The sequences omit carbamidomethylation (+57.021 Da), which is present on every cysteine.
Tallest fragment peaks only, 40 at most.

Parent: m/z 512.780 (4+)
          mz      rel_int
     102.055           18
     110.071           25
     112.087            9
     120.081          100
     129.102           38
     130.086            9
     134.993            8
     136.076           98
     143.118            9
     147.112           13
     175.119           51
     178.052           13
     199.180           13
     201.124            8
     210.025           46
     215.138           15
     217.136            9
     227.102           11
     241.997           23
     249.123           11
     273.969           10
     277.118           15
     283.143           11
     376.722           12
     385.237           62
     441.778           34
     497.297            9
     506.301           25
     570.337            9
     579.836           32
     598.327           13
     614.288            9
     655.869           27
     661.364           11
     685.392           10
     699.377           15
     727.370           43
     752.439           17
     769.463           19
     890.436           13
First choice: LQREAEYFELPELVRR - 0.90
Formula: C92H146N26O27
Monoisotopic mass: 2047.0851 Da
Source protein: BTB/POZ domain-containing protein KCTD12 (KCTD12, Q96CX2)
Order not shown by the fragments: L1-A5, P11-R15
Peak assignments:
102.055  immonium E
112.087  immonium R-NH3
120.081  immonium F
136.076  immonium Y
175.119  y1
227.102  int. PE
249.123  int. FE-CO
277.118  int. FE
376.722  y6-NH3++
385.237  y6++
441.778  y7++
497.297  y8-H2O++
506.301  y8++
570.337  a5
579.836  y9++
598.327  b5
661.364  y10++
699.377  a6
727.370  b6
752.439  y6-NH3
769.463  y6
890.436  b7

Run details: This sample is of Homo sapiens origin. Experimental condition: material: peripheral blood mononuclear cells; treatment: inflammatory stimulation plus dexamethasone; extract: cytoplasmic proteins. The enzyme used for digestion was trypsin. Dissociation method: HCD.